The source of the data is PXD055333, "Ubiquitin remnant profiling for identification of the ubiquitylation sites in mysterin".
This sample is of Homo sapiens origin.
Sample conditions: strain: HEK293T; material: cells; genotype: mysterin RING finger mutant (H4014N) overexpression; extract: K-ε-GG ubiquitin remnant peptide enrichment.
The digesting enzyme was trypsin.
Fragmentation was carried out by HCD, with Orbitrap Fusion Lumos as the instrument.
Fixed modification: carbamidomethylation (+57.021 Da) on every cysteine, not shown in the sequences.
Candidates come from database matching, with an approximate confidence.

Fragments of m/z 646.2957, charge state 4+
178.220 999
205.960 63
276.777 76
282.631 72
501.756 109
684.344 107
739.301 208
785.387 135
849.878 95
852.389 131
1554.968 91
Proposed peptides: {"DHSGGIGDICK[GG]SINNDTTYCIK": "about even, 60%"}
Peak assignments:
- y5, 684.34
- b8, 739.30
- y6, 785.39
- b9, 852.39